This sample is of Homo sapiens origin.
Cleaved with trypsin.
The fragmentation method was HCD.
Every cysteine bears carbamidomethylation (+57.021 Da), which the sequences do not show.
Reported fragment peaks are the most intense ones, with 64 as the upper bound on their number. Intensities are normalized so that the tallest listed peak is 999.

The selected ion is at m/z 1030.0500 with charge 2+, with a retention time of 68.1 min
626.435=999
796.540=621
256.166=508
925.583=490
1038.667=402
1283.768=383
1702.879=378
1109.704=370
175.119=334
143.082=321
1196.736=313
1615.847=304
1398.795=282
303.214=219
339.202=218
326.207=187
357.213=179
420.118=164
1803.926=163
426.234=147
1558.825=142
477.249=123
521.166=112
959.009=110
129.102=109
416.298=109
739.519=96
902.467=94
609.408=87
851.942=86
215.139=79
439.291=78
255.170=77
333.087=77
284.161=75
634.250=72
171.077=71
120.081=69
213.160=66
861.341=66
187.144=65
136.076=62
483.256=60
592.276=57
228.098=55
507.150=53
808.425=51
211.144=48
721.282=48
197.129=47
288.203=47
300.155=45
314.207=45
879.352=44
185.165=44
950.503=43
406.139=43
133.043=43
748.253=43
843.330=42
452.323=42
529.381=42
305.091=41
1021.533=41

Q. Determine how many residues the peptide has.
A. It contains 19 residues.

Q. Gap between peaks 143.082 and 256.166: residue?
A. For a gap of 113.084, the match is leucine or isoleucine (L/I), with residue mass 113.084.

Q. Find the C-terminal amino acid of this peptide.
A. Arginine, written R.

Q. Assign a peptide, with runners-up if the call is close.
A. {"(carb)-VLTSGCDSSALEGLPLIKR": "99%"}

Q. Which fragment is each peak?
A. 133.043 is immonium C(cam) | 143.082 is b1 | 175.119 is y1 | 187.144 is int. LT-CO | 197.129 is int. LT-H2O | 211.144 is int. LP | 215.139 is int. LT | 256.166 is b2 | 300.155 is int. LEG | 303.214 is y2 | 305.091 is int. SGC | 333.087 is int. GCD | 339.202 is b3-H2O | 357.213 is b3 | 406.139 is int. TSGC | 416.298 is y3 | 420.118 is int. SGCD | 426.234 is b4-H2O | 452.323 is int. PLIK | 483.256 is b5-H2O | 529.381 is y4 | 609.408 is y5-NH3 | 626.435 is y5 | 739.519 is y6 | 796.540 is y7 | 808.425 is y15^2+ | 851.942 is y16^2+ | 902.467 is y17^2+ | 925.583 is y8 | 950.503 is y18-NH3^2+ | 959.009 is y18^2+ | 1021.533 is p-NH3^2+ | 1038.667 is y9 | 1109.704 is y10 | 1196.736 is y11 | 1283.768 is y12 | 1398.795 is y13 | 1558.825 is y14 | 1615.847 is y15 | 1702.879 is y16 | 1803.926 is y17